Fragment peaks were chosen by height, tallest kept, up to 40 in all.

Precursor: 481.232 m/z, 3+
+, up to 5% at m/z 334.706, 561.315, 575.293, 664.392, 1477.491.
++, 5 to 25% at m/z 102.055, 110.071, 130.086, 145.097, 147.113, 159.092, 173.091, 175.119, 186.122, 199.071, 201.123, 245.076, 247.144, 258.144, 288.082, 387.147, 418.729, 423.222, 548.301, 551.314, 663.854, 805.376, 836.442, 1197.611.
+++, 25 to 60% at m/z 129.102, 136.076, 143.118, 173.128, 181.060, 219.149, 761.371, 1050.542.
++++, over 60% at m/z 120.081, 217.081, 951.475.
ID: DEFVDD[+57.0215]LKFEK
P(correct): 90%
Other possibilities: -
PTMs: carbamidomethylation on D6 | Chemical formula: C65H96N14O23 | Calculated monoisotopic mass: 1440.6773 Da | Explained intensity: 67% | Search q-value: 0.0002
Identified fragments: E immonium at 102.055; F immonium at 120.081; y1-H2O at 129.102; y1-NH3 at 130.086; y1 at 147.113; a2 at 217.081; int(FV-CO) at 219.149; b2 at 245.076; int(FV) at 247.144; y2-H2O at 258.144; int(DD[+57.0215]) at 288.082; int(VDD[+57.0215]) at 387.147; y6^2 at 418.729; y3 at 423.222; y4 at 551.314; y5 at 664.392; y6 at 836.442; y7 at 951.475; y8 at 1050.542; y9 at 1197.611

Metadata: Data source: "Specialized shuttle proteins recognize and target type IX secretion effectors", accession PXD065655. Species of origin: Flavobacterium johnsoniae. Experimental condition: strain: CJ1827 (streptomycin-resistant derivative of ATCC 17061); material: cell lysate; medium: Casitone Yeast Extract (CYE); extract: anti-GFP co-immunoprecipitation after DSSO cross-linking. Digested with trypsin. Spectra were acquired on Q Exactive Plus. Note that fragments of known charge are reported as if singly charged.